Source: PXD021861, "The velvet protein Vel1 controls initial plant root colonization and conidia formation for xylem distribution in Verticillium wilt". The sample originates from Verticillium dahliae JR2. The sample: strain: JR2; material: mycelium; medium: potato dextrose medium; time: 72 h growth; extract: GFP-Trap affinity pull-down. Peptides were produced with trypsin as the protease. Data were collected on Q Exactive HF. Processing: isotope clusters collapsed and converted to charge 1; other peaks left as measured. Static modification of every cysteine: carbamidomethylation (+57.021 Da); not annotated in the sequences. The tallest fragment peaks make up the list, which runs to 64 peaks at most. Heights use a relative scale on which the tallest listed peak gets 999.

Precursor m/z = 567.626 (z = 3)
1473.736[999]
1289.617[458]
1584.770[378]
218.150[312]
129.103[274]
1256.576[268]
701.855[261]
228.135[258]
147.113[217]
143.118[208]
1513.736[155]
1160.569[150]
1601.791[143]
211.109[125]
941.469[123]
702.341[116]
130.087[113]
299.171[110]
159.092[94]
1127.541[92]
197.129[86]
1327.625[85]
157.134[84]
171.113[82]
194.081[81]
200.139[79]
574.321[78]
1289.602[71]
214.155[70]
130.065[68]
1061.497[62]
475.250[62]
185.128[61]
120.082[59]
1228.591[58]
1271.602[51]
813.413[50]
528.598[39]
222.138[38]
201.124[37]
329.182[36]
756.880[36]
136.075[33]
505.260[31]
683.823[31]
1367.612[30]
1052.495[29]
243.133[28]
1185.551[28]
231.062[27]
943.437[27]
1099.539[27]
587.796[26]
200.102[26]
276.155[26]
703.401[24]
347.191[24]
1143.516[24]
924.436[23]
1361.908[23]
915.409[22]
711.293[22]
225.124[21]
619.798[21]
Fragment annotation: 129.103 [y1-H2O]; 130.087 [y1-NH3]; 147.113 [y1]; 157.134 [internal AL-CO]; 159.092 [imm W]; 185.128 [internal AL]; 200.102 [internal QA]; 200.139 [a2]; 201.124 [y2-NH3]; 211.109 [b2-NH3]; 218.150 [y2]; 225.124 [internal LE-H2O]; 228.135 [b2]; 243.133 [internal LE]; 299.171 [b3]; 329.182 [y3-H2O]; 347.191 [y3]; 701.855 [y11++]; 1061.497 [y8]; 1160.569 [y9]; 1271.602 [y10-H2O]; 1289.617 [y10]; 1473.736 [y12]; 1584.770 [y13-NH3]; 1601.791 [y13]
What it could be:
1) VQALEVERDQWEAK, probability 0.99
Modifications: none
Monoisotopic mass: 1699.8529 Da
Backbone bonds with an ion: 9 of 13
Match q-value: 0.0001
Source protein: Tropomyosin (BJF96_g1428, A0A2J8D5W4)
Protein positions: 123-136
Order not shown by the fragments: E7-W11